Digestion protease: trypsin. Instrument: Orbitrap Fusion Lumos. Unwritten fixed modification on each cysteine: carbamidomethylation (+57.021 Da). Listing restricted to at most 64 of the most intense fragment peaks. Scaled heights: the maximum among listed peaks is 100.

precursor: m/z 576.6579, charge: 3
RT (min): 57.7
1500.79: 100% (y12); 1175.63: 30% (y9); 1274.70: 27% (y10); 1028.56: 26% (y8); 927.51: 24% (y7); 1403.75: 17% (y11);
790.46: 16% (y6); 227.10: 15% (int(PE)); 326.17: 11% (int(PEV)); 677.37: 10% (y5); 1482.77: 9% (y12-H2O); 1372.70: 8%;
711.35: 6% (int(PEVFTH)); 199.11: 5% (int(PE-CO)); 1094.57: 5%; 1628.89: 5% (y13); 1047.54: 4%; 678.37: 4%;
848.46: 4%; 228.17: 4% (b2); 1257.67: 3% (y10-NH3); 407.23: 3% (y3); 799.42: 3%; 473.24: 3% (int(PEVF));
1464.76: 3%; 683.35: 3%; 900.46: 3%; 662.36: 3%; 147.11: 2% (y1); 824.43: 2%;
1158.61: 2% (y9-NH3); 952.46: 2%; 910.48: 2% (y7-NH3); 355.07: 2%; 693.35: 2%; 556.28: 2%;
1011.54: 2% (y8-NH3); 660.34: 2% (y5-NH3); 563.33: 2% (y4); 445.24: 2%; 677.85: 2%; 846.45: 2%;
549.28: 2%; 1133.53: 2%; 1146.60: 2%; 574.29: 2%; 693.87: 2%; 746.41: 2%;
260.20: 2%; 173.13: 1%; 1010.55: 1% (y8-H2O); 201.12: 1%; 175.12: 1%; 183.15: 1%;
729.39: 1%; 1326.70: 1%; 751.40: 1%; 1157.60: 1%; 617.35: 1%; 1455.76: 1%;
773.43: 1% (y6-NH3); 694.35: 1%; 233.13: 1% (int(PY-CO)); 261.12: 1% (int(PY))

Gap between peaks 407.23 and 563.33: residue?
It works out to 156.10, which fits arginine (R) (residue mass 156.10).

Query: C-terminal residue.
It is lysine (K).

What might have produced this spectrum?
VKPEVFTHINRPYK - secure, 99%

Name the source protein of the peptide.
Uncharacterized protein (g.15095, A0A1B6FW22, Cuerna arida), residues 320 to 333.

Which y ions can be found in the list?
y1, y3, y4, y5, y6, y7, y8, y9, y10, y11, y12 and y13.